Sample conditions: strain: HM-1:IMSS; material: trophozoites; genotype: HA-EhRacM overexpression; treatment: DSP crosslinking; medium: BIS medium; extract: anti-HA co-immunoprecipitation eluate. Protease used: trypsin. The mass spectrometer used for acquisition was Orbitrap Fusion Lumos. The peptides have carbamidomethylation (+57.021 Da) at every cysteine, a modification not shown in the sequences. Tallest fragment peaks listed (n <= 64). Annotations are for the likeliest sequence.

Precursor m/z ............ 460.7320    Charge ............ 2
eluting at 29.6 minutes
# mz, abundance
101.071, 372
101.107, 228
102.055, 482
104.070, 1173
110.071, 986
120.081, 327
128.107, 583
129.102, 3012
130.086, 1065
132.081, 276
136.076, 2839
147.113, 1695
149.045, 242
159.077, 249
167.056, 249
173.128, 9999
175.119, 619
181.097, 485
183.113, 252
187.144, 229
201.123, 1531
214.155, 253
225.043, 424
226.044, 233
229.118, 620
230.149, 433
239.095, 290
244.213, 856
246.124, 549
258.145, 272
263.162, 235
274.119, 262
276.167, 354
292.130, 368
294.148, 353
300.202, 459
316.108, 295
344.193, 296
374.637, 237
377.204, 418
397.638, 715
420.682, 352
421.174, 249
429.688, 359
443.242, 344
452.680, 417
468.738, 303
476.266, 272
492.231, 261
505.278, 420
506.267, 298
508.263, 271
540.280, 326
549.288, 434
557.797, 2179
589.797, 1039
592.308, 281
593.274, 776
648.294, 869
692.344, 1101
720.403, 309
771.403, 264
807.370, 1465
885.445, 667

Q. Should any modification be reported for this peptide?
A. The answer is no.

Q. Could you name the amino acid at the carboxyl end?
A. The residue is lysine (K).

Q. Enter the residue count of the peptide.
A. 8 residues.

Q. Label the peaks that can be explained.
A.
129.102  y1-H2O
147.113  y1
201.123  a2
807.370  y7
692.344  y6
130.086  y1-NH3
593.274  y5
229.118  b2
102.055  E immonium
377.204  y3
258.145  y2-H2O
492.231  y4
101.107  K immonium

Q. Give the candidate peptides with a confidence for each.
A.
* IDVTDTEK: 0.99

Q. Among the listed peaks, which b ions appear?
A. b2.

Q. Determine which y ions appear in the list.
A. y1, y3, y4, y5, y6 and y7.

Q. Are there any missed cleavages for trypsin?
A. It has none.

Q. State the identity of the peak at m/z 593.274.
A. m/z 593.274 corresponds to y5, i.e. the last 5 residues (TDTEK), charge 1+.